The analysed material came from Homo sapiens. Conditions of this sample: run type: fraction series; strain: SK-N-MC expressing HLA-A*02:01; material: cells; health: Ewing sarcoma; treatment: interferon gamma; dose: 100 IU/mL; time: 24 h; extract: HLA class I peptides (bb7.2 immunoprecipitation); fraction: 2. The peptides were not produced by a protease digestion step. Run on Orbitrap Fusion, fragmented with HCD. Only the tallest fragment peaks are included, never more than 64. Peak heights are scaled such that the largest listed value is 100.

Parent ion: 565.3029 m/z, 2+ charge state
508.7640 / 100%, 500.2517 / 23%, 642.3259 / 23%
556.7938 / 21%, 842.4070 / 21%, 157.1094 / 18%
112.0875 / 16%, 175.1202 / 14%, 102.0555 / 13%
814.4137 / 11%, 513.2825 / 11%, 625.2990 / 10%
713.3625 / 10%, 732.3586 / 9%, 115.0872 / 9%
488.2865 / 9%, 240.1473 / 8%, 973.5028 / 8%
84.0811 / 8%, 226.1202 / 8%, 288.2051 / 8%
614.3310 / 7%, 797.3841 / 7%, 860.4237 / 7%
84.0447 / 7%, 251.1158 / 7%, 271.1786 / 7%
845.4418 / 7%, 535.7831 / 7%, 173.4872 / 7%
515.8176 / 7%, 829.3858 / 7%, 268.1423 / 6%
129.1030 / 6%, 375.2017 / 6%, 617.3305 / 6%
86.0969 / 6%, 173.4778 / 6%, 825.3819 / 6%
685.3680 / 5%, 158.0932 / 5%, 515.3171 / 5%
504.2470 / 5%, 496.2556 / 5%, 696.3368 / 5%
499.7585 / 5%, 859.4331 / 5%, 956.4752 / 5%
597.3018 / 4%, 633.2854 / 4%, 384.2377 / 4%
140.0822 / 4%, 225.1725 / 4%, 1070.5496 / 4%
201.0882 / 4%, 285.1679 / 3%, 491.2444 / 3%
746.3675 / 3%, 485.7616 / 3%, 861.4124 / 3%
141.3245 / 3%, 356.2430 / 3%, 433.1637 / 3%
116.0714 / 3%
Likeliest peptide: RQVEEAERL, probability 99%
Calculated monoisotopic mass: 1128.5887 Da
Share of listed intensity explained: 44%
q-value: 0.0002
Protein: Plectin (PLEC, Q15149)
Organism: Homo sapiens
Neutral mass: 1128.591 Da
Residues whose order the peaks leave open: none
Identified fragments: 288.21 (y2), 488.29 (y4), 617.33 (y5), 746.37 (y6), 845.44 (y7), 973.50 (y8), 285.17 (b2), 384.24 (b3), 513.28 (b4), 642.33 (b5), 713.36 (b6), 842.41 (b7), 499.76 (b8 2+), 271.18 (y2-NH3), 956.48 (y8-NH3), 268.14 (b2-NH3), 496.26 (b4-NH3), 625.30 (b5-NH3), 696.34 (b6-NH3), 825.38 (b7-NH3), 491.24 (b8-NH3 2+), 356.24 (a3), 614.33 (a5), 685.37 (a6), 814.41 (a7), 556.79 (prec-NH3 2+), 84.04 (imm. E-H2O), 86.10 (imm. L/I), 102.06 (imm. E), 112.09 (imm. R-NH3)